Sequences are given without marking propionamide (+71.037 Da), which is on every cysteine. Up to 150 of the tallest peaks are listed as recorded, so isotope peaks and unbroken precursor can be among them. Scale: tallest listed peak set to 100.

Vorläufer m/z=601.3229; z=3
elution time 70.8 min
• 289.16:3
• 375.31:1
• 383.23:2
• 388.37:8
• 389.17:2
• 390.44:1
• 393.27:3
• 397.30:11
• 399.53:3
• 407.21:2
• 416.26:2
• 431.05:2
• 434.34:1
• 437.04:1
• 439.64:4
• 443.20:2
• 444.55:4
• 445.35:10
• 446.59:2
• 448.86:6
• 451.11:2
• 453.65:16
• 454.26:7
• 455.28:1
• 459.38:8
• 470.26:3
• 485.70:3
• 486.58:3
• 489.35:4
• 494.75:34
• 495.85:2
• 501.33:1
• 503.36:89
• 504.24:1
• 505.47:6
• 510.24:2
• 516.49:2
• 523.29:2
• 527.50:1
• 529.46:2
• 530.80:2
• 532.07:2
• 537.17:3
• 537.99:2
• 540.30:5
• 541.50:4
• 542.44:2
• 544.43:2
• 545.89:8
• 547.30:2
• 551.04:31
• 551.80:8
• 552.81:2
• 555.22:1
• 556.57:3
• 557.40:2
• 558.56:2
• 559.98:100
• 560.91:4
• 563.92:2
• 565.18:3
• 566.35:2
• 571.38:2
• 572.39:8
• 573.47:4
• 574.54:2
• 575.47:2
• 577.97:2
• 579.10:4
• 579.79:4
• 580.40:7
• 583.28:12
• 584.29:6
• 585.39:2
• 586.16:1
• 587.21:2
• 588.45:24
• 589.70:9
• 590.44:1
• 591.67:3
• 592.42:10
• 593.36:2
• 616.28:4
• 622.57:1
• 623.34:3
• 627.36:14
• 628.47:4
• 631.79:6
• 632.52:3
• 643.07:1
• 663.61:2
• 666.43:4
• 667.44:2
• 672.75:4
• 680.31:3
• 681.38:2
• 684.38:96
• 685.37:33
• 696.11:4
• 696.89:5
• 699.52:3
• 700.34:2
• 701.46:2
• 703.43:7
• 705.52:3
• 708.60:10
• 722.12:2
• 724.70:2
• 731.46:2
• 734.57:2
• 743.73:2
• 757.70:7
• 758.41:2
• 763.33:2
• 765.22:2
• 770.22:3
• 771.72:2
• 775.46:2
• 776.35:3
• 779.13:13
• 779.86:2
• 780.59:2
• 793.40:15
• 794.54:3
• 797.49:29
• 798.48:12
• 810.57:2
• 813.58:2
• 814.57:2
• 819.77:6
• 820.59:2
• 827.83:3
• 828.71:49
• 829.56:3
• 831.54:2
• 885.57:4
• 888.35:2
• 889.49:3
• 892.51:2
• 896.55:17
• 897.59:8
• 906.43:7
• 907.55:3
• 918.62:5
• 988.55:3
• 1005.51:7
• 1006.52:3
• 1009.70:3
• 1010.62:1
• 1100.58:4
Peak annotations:
393.27  y3 +FVK
540.30  y4 +F
627.36  y5 +S
684.38  y6 +G
797.49  y7 +L
896.55  y8 +V
1009.70  y9 +L
680.31  b6
793.40  b7 +I
397.30  b7++
906.43  b8 +L
453.65  b8++
1005.51  b9 +V
503.36  b9++
559.98  b10++ +L
588.45  b11++ +G
779.13  b14++ +SFF
828.71  b15++ +V
776.35  b7-NH3
551.04  b10-H2O++
494.75  b9-H2O++ or b9-NH3++
628.47  y5 iso1
685.37  y6 iso1
794.54  b7 iso1
798.48  y7 iso1
897.59  y8 iso1
907.55  b8 iso1
1006.52  b9 iso1
1010.62  y9 iso1
Matches: {"QHNDANILVLGSFFVK": 0.99}
Modifications: none
Elemental formula: C83H128N22O23
Precursor mass error: -3.0 ppm
Explained intensity: 62%
Bond coverage: 10 of 15
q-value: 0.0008
Neutral mass: 1800.947 Da

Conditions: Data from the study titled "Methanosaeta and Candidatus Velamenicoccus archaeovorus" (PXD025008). Sample conditions: run type: fraction series; organism: Methanosaeta and Candidatus Velamenicoccus archaeovorus (enrichment culture); material: cells; medium: methanogenic medium with limonene as carbon source; extract: 10 000 S pellet (10kS cells); fraction: gel slice 10. Proteolysis: trypsin. Spectra were acquired by CID fragmentation; the instrument was LTQ Orbitrap Velos. Fragment tolerance: 0.5 m/z.